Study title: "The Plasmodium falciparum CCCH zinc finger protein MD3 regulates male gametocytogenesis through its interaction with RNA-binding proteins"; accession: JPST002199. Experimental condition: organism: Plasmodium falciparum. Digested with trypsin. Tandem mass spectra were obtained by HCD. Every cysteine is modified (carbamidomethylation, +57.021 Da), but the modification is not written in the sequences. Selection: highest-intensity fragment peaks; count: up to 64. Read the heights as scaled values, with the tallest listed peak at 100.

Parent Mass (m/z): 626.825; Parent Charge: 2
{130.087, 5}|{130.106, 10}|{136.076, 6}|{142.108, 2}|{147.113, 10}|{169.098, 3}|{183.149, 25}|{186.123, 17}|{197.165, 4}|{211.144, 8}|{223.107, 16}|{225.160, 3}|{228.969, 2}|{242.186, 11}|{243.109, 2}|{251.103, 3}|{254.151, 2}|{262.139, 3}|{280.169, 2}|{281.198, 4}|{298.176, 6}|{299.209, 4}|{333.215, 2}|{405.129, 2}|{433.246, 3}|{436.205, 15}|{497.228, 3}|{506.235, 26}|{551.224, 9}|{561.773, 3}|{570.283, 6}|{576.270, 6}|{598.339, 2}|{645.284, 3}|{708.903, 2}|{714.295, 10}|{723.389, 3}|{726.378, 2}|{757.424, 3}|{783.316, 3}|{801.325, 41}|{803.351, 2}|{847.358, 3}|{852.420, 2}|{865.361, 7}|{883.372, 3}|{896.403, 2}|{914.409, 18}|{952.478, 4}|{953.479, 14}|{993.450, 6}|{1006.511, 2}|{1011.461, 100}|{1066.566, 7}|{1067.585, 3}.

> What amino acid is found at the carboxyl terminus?
Lysine, written K.

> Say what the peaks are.
1011.461 (y9); 801.325 (y7); 506.235 (y9++); 183.149 (internal PL-CO); 914.409 (y8); 223.107 (internal SY-CO); 436.205 (y4); 242.186 (b2); 714.295 (y6); 147.113 (y1); 211.144 (internal PL); 136.076 (Y immonium); 993.450 (y9-H2O); 570.283 (y10++); 576.270 (internal PLSYD); 298.176 (internal PLS); 130.087 (y1-NH3); 262.139 (y2); 783.316 (y7-H2O); 561.773 (y10-NH3++); 497.228 (y9-H2O++); 225.160 (b2-NH3); 251.103 (internal SY); 896.403 (y8-H2O)

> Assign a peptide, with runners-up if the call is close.
IKPLSYDSSDK
Certainty: 99%

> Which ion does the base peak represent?
m/z 1011.461, ion y9, the last 9 residues (PLSYDSSDK), charge 1+.